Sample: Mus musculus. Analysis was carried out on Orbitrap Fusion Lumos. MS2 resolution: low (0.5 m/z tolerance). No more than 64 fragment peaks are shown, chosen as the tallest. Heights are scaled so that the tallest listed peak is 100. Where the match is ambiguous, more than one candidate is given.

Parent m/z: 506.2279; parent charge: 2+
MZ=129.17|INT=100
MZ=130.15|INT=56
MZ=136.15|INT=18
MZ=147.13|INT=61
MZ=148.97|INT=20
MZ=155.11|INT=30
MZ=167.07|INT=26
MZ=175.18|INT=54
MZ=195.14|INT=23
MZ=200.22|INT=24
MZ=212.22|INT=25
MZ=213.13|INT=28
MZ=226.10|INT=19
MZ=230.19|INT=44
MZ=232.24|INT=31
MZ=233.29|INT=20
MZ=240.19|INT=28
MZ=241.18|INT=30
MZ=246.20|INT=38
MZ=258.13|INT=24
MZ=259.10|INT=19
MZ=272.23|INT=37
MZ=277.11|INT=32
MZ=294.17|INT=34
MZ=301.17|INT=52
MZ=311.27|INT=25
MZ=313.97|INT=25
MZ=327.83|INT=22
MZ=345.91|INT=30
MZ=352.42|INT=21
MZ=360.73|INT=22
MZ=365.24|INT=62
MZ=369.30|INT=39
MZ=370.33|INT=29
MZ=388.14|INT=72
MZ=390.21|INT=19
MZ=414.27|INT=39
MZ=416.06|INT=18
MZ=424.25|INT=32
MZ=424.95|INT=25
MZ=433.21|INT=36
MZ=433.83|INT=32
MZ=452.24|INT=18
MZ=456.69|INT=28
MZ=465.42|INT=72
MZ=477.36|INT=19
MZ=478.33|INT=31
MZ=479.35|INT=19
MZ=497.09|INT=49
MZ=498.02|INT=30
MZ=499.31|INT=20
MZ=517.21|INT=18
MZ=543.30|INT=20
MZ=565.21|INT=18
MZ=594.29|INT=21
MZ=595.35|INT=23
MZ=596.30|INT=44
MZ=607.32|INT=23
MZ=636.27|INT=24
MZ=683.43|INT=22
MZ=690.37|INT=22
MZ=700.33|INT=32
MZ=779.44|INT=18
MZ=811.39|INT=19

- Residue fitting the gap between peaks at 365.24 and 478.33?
  With a residue mass of 113.08, leucine or isoleucine (L/I) matches the gap of 113.09.

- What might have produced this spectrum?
  QEM(ox)ELAM(ox)K [99%]

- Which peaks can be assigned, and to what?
  129.17 [y1-H2O] | 147.13 [y1] | 230.19 [a2] | 240.19 [b2-H2O] | 241.18 [b2-NH3] | 258.13 [b2] | 294.17 [y2] | 365.24 [y3] | 388.14 [b3-NH3] | 478.33 [y4] | 497.09 [parent-H2O²⁺] | 517.21 [b4-NH3] | 607.32 [y5]

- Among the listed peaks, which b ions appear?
  b2.

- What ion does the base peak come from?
  m/z 129.17, ion y1-H2O, the last residue (K), charge 1+ after loss of water.

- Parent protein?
  Protein RUFY3 (Rufy3, Q9D394), residues 371 to 378.